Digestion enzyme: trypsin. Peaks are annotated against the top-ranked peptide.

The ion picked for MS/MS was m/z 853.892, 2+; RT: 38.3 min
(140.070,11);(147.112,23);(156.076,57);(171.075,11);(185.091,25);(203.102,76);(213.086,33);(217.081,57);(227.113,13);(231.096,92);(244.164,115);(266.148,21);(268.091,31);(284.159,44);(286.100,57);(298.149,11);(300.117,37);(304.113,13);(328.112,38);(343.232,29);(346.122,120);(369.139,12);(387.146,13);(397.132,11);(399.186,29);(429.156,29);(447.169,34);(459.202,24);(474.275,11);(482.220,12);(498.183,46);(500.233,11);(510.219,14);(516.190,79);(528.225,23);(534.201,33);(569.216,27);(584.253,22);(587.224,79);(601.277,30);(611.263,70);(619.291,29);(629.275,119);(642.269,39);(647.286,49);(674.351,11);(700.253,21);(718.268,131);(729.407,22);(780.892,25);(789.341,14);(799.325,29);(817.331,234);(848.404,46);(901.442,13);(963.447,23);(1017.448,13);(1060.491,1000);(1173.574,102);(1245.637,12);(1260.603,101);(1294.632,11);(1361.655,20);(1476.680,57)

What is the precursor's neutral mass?
1705.769 Da, the result of (m/z minus 1.00728) times 2.

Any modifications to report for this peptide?
No, none.

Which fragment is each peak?
147.11 (y1), 244.16 (y2), 343.23 (y3), 474.28 (y4), 674.35 (y6), 963.45 (y9), 482.22 (y9²⁺), 1060.49 (y10), 1173.57 (y11), 1260.60 (y12), 1361.66 (y13), 1476.68 (y14), 231.10 (b2), 346.12 (b3), 447.17 (b4), 534.20 (b5), 647.29 (b6), 213.09 (b2-H2O), 328.11 (b3-H2O), 429.16 (b4-H2O), 516.19 (b5-H2O), 629.28 (b6-H2O), 203.10 (a2), 619.29 (a6), 217.08 (internal-DT), 286.10 (internal-DTS-H2O), 300.12 (internal-PDS), 304.11 (internal-DTS), 387.15 (internal-PDSS), 587.22 (internal-PDSSAE)

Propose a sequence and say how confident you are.
- TEDTSLPDSSAEMVPK: 0.99

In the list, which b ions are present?
b2, b3, b4, b5 and b6.

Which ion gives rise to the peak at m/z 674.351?
At m/z 674.351 the ion is y6, which denotes the last 6 residues (AEMVPK), charge 1+.